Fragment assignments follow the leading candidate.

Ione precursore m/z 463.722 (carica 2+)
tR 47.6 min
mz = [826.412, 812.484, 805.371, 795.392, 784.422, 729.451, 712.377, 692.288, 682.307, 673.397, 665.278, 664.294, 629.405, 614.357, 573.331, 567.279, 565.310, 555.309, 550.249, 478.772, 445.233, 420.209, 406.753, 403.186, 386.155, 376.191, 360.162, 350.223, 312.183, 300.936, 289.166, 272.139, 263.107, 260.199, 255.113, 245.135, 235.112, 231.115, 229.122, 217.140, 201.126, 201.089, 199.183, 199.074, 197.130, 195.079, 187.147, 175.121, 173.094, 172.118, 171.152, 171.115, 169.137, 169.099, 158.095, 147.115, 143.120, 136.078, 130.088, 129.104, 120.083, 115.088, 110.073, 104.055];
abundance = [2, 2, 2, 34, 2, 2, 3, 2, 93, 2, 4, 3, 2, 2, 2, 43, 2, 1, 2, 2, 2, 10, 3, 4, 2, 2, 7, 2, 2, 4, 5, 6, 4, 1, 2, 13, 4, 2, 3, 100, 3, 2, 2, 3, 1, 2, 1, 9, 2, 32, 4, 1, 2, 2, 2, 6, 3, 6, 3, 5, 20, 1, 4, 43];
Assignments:
y1 +R	175.12
y2 +N	289.17
y3 +M	420.21
y4 +F	567.28
y5 +D	682.31
y6 +L	795.39
b2 +ML	245.14
b3 +D	360.16
y1-NH3	158.10
y2-NH3	272.14
y3-NH3	403.19
y4-NH3	550.25
y5-H2O	664.29
y5-NH3	665.28
a2	217.14
int(LD-CO)	201.13
int(LD)	229.12
int(DF-CO)	235.11
int(DF)	263.11
int(LDF)	376.19
imm. M	104.06
imm. F	120.08
Call: MLDFMNR
Probability: 0.99
Next best: none in contention
Formula: C39H63N11O11S2; Explained intensity: 76%; Cleavages seen: 6 of 6; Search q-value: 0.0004; Protein match: tRNA pseudouridine synthase A (truA, A0A4R9CI54); Stretches of unproven order: none

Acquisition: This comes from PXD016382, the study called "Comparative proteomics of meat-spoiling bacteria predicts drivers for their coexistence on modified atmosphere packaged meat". Conditions of this sample: material: bacterial cells; medium: meat simulation medium; time: exponential growth phase. Proteolysis: trypsin. Instrument = Q Exactive HF-X; fragmentation = HCD.